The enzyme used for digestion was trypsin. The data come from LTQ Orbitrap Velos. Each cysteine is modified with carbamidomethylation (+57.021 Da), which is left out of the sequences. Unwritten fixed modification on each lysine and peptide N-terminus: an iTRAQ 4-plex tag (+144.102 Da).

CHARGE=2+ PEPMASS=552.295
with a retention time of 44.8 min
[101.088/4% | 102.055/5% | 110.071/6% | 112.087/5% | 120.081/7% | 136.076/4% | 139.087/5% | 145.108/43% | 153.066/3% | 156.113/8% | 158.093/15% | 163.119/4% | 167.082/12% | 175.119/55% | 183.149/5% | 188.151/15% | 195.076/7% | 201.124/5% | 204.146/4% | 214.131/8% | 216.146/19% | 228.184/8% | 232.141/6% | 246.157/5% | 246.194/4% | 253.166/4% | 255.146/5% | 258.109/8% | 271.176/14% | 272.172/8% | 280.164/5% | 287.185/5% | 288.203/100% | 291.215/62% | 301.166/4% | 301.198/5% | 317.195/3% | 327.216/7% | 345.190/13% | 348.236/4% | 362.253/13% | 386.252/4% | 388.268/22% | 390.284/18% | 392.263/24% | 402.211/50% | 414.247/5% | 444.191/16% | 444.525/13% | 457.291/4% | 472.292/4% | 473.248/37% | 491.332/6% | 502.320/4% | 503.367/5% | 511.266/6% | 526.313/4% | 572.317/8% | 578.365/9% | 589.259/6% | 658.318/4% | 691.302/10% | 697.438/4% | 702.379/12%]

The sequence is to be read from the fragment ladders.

Precursor m/z 552.295 at 2+ works out to 1102.575 Da neutral mass.

The y series goes from the C-terminus, and its starting value is water plus a proton (19.018):
y1 175.119: +156.101 = R
y2 288.203: +113.084 = L/I
y? 702.379: +414.176 = an unread stretch
Taking the last y ion from MH+ leaves 401.20 = tentatively A + W, or C(+57.02) + P, or E + Q, after taking off the terminal +144.10, order unknown

b series | from N-terminus | start H+ (1.007):
b1 216.146: +215.139 = A with the terminal +144.10
b2 287.185: +71.039 = A
b3 402.211: +115.026 = D
b4 473.248: +71.037 = A
b5 572.317: +99.069 = V

The complement of y 288.203 lies 244.07 from b 572.317: tentatively D + E, or M(+15.99) + P, order unknown

From these steps alone: AADAV{244.07}LR. Read L as L or I.

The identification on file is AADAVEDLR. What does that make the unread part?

244.07 Da is ED, whose residues add up to 244.070.
Peptide mass: 1102.574 Da (calculated).

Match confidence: 0.99
Fragment matches:
102.055	immonium E
112.087	immonium R-NH3
145.108	cleaved tag
158.093	y1-NH3+
175.119	y1+
188.151	a1+
216.146	b1+
258.109	internal ADA
271.176	y2-NH3+
287.185	b2+
288.203	y2+
402.211	b3+
473.248	b4+
572.317	b5+
702.379	y6+